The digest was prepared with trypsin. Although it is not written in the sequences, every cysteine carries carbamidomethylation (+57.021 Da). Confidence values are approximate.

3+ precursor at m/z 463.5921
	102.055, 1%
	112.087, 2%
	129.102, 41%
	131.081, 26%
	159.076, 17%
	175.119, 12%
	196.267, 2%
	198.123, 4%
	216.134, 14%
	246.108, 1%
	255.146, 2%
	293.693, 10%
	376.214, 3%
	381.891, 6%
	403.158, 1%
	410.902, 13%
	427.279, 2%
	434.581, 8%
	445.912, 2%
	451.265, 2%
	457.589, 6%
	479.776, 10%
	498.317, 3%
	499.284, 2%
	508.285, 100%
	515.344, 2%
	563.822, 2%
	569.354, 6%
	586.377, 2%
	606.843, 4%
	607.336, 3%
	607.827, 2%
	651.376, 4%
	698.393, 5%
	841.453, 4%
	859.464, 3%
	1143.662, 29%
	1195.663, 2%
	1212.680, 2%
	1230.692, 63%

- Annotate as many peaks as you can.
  {"Imm-E": 102.055, "Imm-R-NH3": 112.087, "a2": 131.081, "b2": 159.076, "y1": 175.119, "internal SK-H2O": 198.123, "internal SK": 216.134, "b3": 246.108, "y5++": 293.693, "y11+++": 381.891, "y12+++": 410.902, "y3-NH3": 427.279, "y13+++": 434.581, "y8++": 451.265, "prec-H2O+++": 457.589, "y9++": 479.776, "y4-NH3": 498.317, "y10-H2O++": 499.284, "y10++": 508.285, "y4": 515.344, "y11-NH3++": 563.822, "y5-NH3": 569.354, "y5": 586.377, "y12-H2O++": 606.843, "y12-NH3++": 607.336, "b13++": 607.827, "y13++": 651.376, "y6-NH3": 698.393, "y11": 1143.662, "y12-H2O": 1212.680, "y12": 1230.692}

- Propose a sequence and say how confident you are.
  SASKGGSVEAALRR [confident]